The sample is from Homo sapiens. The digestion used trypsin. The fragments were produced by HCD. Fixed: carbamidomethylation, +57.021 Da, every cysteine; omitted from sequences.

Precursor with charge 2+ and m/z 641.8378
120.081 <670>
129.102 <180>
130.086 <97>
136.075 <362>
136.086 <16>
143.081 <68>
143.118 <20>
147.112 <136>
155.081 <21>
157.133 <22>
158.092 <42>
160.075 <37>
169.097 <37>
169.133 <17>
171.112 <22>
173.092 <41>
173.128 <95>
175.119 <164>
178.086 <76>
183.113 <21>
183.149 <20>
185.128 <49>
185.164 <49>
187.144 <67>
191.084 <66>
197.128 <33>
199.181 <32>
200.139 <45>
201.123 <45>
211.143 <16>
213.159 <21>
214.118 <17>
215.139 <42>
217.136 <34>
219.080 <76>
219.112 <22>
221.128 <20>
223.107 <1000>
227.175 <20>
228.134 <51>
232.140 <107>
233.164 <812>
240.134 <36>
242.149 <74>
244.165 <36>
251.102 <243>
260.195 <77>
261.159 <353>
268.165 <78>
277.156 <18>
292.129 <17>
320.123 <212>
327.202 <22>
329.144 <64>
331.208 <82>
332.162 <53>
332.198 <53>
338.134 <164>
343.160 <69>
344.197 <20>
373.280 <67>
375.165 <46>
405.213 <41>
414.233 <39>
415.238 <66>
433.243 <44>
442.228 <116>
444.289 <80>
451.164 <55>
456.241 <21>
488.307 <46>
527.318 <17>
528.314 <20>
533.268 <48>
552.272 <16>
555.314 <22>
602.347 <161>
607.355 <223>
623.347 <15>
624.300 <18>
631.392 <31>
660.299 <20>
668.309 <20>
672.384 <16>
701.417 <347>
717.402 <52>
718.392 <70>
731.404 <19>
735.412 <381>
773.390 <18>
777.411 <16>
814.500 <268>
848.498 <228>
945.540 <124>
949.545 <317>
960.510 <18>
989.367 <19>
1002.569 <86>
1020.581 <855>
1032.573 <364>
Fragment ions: y1 +K (147.112), y2 +L (260.195), y3 +L (373.280), y4 +N(+0.98) (488.307), y5 +N (602.347), y6 +V (701.417), y7 +I (814.500), y8 +M (945.540), y9 +S (1032.573), b2 +SY (251.102), b3 +S (338.134), y1-H2O (129.102), y1-NH3 (130.086), b3-H2O (320.123), b4-H2O (451.164), a2 (223.107), int IVN (327.202), int VNN(+0.98) (329.144), int SMI (332.162), int NN(+0.98)L (343.160), int MIV (344.197), int IVNN(+0.98) (442.228), int NN(+0.98)LL (456.241), immonium Y (136.075)
Peptide: SYSMIVNN(+0.98)LLK
How sure: 95%
Alternative assignments: none close
Molecular formula: C57H95N13O18S
Calculated monoisotopic mass: 1281.6639 Da
Precursor mass error: -2.2 ppm
Cleavages seen: 9 of 10